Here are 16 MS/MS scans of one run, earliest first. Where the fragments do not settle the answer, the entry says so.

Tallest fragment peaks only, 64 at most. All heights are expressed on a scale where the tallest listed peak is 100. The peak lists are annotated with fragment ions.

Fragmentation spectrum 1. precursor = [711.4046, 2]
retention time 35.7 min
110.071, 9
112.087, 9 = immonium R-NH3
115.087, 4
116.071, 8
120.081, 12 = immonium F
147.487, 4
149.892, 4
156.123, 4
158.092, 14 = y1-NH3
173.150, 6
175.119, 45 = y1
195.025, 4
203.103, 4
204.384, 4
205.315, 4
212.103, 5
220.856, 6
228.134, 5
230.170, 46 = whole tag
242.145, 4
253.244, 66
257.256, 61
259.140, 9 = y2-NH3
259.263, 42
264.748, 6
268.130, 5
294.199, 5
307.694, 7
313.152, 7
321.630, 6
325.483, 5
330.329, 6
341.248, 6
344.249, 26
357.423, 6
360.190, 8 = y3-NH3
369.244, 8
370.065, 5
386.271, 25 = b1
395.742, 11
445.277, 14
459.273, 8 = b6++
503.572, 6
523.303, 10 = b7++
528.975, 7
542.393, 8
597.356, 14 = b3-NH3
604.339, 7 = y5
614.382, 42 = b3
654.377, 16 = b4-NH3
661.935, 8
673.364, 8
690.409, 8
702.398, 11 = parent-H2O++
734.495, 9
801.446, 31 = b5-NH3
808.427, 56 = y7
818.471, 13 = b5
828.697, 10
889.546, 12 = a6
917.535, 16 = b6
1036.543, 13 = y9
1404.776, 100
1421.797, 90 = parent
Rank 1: [+229.1629]-RIDGFVQTTR (0.99)
Chemical formula: C59[13C]4H105N18[15N]O18; Error: -3.0 ppm; Share of listed intensity explained: 49%; Precursor neutral mass: 1420.795 Da

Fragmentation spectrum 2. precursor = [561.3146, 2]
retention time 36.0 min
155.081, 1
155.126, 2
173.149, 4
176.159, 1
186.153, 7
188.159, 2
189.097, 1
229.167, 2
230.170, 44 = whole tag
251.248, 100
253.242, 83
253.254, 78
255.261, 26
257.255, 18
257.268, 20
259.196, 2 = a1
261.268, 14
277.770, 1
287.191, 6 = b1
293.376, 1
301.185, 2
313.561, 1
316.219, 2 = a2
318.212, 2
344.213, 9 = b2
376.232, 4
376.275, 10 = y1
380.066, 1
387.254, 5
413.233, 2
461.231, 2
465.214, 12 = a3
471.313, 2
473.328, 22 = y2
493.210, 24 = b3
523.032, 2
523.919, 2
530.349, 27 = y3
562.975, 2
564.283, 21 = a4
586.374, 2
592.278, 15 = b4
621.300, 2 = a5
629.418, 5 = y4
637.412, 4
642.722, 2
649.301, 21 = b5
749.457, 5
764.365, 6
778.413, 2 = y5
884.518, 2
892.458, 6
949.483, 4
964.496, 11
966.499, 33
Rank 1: [+229.1629]-GGC[+45.9877]VGPK[+229.1629] (0.90)
Precursor neutral mass: 1120.615 Da

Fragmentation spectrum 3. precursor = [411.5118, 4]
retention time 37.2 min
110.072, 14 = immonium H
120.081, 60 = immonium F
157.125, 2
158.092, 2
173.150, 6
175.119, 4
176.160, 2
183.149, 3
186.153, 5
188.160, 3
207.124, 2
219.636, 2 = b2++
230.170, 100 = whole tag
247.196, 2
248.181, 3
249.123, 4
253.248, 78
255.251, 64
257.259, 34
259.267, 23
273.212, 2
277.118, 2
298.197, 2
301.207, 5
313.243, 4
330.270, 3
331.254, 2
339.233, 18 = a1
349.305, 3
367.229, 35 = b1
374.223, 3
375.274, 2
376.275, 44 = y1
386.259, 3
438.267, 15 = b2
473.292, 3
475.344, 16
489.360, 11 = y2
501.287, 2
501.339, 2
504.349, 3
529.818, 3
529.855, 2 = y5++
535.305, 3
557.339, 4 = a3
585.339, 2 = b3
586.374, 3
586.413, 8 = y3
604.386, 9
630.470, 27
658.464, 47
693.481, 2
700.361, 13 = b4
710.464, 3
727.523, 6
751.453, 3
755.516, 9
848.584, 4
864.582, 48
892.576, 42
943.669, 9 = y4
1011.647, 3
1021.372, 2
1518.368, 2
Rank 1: [+229.1629]-HAFDK[+229.1629]PIK[+229.1629] (0.99)
Chemical formula: C69[13C]12H130N15[15N]3O17; Error: +0.4 ppm; Share of listed intensity explained: 40%; Precursor neutral mass: 1642.018 Da

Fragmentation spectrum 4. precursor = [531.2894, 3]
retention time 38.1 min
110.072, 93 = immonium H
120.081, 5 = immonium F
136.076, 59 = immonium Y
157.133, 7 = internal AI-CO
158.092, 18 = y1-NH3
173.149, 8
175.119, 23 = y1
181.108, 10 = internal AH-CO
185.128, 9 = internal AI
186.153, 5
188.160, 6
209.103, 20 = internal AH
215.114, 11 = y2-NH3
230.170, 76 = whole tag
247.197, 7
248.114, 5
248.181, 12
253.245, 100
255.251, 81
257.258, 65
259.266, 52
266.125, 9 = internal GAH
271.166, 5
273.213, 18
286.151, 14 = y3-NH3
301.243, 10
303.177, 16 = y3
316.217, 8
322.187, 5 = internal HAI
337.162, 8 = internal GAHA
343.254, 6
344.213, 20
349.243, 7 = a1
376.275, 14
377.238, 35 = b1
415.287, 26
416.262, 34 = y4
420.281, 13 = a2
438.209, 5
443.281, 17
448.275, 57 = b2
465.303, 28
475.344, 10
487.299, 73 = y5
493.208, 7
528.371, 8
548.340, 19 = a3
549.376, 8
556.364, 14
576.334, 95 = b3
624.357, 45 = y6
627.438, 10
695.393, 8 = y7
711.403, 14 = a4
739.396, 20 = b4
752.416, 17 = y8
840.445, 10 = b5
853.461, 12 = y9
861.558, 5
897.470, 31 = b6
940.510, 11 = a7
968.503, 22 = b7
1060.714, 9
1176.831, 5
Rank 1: [+229.1629]-FAQYTGAHAIAGR (0.99)
Chemical formula: C69[13C]4H111N20[15N]O19; Error: -0.4 ppm; Share of listed intensity explained: 61%; Precursor neutral mass: 1590.846 Da

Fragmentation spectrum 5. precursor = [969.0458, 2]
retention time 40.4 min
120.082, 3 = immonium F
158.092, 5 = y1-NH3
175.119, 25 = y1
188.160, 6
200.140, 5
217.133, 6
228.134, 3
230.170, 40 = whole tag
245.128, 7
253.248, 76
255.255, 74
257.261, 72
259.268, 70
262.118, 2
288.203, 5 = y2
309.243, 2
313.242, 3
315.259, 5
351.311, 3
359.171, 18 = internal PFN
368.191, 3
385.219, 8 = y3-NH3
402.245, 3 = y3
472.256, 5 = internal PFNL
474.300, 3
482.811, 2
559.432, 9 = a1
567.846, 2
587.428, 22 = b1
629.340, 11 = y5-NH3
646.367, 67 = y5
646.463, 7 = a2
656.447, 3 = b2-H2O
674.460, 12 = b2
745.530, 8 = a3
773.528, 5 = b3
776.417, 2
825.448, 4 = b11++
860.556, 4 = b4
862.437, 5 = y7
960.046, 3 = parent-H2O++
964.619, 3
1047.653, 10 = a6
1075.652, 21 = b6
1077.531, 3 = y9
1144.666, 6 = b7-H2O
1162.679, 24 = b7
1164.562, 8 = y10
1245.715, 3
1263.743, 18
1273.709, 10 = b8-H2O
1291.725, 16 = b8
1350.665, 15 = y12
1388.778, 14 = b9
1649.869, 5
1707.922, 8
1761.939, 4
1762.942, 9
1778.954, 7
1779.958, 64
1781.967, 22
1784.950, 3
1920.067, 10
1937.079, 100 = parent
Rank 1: [+229.1629]-K[+229.1629]SVSSQSEPFNLR (0.99)
Chemical formula: C79[13C]8H143N21[15N]2O26; Error: -0.7 ppm; Share of listed intensity explained: 50%; Precursor neutral mass: 1936.077 Da

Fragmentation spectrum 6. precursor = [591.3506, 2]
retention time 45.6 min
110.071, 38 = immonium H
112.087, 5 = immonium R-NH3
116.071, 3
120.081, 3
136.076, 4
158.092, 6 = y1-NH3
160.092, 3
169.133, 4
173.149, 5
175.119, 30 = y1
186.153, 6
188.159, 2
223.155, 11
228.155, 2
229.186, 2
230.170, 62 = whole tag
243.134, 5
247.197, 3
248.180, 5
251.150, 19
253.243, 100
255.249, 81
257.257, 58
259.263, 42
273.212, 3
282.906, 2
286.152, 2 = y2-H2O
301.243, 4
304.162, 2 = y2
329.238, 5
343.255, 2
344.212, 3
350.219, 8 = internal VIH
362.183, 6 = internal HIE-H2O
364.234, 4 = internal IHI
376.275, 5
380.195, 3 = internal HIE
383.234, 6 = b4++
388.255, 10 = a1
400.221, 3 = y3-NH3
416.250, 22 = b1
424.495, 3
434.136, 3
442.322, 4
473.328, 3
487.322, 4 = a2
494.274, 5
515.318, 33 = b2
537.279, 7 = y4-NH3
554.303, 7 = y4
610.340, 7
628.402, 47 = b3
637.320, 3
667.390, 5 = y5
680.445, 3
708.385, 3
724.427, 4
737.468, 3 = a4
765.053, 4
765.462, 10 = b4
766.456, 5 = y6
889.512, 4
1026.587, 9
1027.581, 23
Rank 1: [+229.1629]-WVIHIER (0.99)
Chemical formula: C53[13C]4H89N14[15N]O12; Error: -4.5 ppm; Share of listed intensity explained: 42%; Precursor neutral mass: 1180.687 Da

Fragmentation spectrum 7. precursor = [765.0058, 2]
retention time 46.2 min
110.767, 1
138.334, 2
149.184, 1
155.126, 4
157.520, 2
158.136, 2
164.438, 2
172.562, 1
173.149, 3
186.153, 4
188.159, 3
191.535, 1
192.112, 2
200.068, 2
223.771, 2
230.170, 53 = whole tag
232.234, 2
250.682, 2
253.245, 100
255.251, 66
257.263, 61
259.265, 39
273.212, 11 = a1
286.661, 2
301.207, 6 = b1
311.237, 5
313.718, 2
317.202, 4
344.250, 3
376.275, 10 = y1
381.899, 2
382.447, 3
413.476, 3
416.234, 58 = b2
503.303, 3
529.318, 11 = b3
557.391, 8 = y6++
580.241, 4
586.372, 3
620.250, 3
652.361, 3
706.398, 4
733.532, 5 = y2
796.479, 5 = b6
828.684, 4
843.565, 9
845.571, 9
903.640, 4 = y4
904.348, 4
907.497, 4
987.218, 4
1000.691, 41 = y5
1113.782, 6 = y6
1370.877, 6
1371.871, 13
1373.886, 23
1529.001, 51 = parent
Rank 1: [+229.1629]-ADLPGLK[+229.1629]K[+229.1629] (0.50); alternatively [+229.1629]-ADIPGLK[+229.1629]K[+229.1629] (0.50)
Precursor neutral mass: 1527.997 Da

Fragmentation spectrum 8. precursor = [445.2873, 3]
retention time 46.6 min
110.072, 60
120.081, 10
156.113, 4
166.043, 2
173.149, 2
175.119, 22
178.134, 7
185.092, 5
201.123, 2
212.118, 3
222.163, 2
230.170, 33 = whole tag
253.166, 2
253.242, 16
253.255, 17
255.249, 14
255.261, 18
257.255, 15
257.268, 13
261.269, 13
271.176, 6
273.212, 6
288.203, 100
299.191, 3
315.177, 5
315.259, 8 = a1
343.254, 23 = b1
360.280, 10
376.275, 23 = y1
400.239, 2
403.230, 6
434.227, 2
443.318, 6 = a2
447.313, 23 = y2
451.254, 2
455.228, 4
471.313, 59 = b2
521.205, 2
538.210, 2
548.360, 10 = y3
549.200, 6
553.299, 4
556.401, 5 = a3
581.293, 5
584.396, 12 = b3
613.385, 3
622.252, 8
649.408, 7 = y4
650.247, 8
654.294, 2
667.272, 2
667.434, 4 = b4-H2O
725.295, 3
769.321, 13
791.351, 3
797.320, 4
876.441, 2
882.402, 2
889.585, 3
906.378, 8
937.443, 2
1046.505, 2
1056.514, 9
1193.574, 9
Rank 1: [+229.1629]-LQLTTTAK[+229.1629] (0.99)
Chemical formula: C54[13C]8H110N12[15N]2O17; Error: +1.4 ppm; Share of listed intensity explained: 31%; Precursor neutral mass: 1332.840 Da

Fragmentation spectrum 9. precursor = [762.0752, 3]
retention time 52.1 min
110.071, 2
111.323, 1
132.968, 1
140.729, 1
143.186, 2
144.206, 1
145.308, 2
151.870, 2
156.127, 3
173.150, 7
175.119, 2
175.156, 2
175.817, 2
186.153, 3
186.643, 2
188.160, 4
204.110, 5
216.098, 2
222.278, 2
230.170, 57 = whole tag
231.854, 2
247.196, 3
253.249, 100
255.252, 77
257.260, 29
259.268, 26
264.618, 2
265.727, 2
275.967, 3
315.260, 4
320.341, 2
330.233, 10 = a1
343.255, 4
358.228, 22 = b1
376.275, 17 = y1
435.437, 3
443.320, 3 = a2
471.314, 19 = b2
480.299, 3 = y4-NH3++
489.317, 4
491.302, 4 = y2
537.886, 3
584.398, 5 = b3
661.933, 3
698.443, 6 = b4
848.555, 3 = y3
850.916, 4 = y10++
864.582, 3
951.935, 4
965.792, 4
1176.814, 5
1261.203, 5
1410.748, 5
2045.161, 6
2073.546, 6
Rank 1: [+229.1629]-QIINTC[+45.9877]MNDQK[+229.1629]DK[+229.1629] (0.90)
Precursor neutral mass: 2283.204 Da

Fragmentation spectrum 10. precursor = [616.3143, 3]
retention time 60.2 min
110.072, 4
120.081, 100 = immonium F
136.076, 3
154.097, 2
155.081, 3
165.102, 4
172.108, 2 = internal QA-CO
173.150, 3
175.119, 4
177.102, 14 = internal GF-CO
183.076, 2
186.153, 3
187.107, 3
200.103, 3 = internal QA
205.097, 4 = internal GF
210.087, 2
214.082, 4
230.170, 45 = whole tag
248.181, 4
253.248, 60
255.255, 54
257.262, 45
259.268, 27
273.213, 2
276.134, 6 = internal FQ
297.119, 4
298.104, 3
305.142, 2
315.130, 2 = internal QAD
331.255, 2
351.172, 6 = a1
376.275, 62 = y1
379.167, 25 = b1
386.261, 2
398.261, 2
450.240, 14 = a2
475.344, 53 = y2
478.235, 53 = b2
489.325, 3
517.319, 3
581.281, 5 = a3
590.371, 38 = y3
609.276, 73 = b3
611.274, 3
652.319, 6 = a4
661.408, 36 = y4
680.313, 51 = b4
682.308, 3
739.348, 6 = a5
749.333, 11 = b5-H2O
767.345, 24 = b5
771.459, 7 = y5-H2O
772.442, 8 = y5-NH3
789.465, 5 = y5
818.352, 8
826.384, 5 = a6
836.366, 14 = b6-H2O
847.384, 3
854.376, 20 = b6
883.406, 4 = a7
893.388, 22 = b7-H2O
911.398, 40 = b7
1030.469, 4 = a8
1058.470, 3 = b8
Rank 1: [+229.1629]-C[+45.9877]VMASSGFQADVK[+229.1629] (0.90)
Precursor neutral mass: 1845.921 Da

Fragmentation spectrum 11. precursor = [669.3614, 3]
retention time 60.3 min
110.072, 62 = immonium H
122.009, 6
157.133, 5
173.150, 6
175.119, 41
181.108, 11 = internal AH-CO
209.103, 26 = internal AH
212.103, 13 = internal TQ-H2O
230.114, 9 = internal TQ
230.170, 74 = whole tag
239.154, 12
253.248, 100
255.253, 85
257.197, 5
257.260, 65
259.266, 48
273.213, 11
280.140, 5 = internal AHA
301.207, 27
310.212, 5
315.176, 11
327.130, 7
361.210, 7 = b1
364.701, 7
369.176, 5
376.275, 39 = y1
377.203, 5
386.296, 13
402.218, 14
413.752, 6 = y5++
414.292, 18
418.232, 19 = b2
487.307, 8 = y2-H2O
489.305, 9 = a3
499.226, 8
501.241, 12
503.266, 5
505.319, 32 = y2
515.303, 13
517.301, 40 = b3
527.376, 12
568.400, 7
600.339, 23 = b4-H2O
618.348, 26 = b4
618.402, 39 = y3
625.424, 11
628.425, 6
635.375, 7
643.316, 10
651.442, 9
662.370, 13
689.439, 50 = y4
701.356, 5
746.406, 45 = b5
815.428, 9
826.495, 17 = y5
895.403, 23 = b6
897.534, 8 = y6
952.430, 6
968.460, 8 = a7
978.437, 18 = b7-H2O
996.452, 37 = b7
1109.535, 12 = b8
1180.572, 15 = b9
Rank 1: [+229.1629]-MGVTQC[+45.9877]TIAHALEK[+229.1629] (0.90)
Precursor neutral mass: 2005.062 Da

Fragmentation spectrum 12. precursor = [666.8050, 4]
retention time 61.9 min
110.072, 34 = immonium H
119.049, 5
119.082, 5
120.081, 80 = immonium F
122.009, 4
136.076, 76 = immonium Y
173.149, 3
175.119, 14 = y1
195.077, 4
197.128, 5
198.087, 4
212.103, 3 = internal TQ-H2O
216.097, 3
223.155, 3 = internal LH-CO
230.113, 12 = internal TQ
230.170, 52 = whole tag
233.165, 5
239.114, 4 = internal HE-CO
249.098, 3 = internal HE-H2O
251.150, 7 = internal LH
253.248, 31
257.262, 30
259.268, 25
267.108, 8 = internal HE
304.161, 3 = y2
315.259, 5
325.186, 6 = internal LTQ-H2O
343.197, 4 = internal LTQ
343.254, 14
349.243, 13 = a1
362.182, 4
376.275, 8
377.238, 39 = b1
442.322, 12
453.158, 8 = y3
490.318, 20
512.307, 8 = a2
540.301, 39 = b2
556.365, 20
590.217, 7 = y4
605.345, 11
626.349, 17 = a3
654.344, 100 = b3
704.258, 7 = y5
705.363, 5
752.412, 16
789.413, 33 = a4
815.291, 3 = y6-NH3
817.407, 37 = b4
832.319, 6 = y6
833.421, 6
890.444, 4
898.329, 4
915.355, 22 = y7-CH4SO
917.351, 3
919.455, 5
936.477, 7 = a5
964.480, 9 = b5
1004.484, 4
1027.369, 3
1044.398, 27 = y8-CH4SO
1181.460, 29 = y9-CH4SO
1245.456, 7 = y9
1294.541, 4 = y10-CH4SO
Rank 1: [+229.1629]-FYNYFLTQLHEM[+15.9949]QNHC[+45.9877]ER (0.90)
Precursor neutral mass: 2663.191 Da

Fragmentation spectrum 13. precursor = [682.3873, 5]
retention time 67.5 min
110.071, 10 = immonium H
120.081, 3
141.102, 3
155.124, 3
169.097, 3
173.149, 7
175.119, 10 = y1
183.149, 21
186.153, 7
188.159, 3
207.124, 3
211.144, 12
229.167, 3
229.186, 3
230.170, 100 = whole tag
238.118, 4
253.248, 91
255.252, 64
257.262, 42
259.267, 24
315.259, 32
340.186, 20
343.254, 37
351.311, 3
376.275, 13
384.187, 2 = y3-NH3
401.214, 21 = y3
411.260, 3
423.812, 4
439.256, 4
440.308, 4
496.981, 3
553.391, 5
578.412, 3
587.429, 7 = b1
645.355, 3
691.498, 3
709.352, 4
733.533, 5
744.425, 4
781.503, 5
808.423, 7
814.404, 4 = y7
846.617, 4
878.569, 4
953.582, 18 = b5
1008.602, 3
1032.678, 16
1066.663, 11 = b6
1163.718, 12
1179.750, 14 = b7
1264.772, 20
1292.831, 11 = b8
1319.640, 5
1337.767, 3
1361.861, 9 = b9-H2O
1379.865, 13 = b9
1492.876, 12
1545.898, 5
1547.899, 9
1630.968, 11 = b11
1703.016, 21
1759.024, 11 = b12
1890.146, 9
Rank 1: [+229.1629]-K[+229.1629]PGPDIILSHNQLSGPIPASLGQIDPER (0.90)
Chemical formula: C146[13C]8H253N39[15N]2O45; Error: +0.7 ppm; Share of listed intensity explained: 30%; Precursor neutral mass: 3406.900 Da
Further peaks fit a co-eluting peptide: [+229.1629]-LPIEVTMGELK[+229.1629]K[+229.1629] (3+, m/z 682.43): y1 376.275, b2 440.308, b3 553.391, y2 733.533, b5 781.503, y3 846.617, y5 1032.678, y6 1163.718, y7 1264.772, y9 1492.876, y11 1703.016

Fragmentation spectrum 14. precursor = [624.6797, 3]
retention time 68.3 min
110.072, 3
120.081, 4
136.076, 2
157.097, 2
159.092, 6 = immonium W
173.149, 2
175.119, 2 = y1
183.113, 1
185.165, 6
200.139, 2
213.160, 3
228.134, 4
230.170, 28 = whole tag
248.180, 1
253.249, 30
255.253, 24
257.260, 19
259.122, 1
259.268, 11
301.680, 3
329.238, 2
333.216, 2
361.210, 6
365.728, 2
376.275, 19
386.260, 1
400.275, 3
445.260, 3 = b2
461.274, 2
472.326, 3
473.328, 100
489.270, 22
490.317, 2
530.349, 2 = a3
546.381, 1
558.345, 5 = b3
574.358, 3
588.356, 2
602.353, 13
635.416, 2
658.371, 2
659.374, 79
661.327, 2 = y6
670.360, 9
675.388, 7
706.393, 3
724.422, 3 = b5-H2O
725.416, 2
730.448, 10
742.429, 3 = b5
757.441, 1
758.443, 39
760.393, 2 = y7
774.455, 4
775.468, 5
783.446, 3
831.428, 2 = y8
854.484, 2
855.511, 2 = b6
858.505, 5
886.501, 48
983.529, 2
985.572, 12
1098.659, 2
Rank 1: [+229.1629]-TNIPSIWAVGDVTNR (0.90)
Chemical formula: C80[13C]4H135N22[15N]O25; Error: +3.7 ppm; Share of listed intensity explained: 10%; Precursor neutral mass: 1871.017 Da
Further peaks fit a co-eluting peptide: [+229.1629]-MQLGVQVLVSDPK[+229.1629] (3+, m/z 624.71): y1 376.275, y2 473.328, b2 489.270, y3 588.356, b3 602.353, b4 659.374, y4 675.388, b5 758.443, y5 774.455, b6 886.501, b7 985.572, b8 1098.659

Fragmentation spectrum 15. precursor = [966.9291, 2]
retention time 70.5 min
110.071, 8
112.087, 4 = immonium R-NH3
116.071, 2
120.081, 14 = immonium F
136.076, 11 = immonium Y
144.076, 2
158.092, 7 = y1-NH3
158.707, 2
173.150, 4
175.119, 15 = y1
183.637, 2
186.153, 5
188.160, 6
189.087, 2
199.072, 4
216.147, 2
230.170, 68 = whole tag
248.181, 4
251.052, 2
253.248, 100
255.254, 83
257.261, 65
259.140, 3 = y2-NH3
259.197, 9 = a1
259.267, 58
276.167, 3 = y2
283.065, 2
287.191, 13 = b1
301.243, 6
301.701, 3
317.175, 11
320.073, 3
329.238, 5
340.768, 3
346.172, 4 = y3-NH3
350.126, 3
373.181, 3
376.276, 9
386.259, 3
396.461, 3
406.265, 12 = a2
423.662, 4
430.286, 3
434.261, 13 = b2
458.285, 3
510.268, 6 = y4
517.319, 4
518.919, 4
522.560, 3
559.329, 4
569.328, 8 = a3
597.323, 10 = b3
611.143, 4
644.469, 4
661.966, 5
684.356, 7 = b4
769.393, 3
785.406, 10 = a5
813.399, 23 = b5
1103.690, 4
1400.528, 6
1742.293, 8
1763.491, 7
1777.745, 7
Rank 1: [+229.1629]-GFYSEWSSC[+45.9877]TFSTR (0.90)
Precursor neutral mass: 1931.844 Da

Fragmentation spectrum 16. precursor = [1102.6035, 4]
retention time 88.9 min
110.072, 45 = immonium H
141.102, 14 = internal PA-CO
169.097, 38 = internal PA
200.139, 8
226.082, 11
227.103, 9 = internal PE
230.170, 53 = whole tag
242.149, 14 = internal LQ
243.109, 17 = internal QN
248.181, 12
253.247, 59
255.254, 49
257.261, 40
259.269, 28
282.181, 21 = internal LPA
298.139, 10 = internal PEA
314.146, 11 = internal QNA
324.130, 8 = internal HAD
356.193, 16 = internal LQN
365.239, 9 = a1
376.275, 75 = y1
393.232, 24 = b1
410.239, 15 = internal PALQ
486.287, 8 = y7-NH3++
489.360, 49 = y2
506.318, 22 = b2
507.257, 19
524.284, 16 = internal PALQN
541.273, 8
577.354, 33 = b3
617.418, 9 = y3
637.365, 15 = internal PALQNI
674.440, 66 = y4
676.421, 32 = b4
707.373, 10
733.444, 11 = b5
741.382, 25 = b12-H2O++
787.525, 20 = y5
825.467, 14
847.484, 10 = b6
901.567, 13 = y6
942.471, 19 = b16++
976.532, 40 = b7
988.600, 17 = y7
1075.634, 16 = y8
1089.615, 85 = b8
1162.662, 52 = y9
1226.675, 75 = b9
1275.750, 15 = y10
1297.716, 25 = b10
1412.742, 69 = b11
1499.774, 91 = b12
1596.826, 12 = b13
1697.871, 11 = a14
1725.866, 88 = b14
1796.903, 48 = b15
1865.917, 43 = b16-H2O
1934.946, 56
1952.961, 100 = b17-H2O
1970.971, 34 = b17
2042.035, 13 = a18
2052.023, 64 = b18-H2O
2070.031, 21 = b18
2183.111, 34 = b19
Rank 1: [+229.1629]-YIAVGNEIHADSPEASSVLPALQNIQNAISSSNLGQIK[+229.1629] (0.90)
Chemical formula: C187[13C]8H318N50[15N]2O63; Error: +8.2 ppm; Share of listed intensity explained: 84%; Precursor neutral mass: 4406.385 Da

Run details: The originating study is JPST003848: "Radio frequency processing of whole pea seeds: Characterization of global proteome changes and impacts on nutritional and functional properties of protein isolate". Organism(s): Lathyrus oleraceus subsp. oleraceus. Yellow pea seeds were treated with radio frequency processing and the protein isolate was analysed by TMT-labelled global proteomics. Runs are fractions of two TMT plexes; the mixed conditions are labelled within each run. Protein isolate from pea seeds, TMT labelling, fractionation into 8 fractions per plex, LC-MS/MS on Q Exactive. Sample conditions: material: seed protein isolate. Enzymatic digestion was performed using trypsin. The instrument in this experiment was Q Exactive.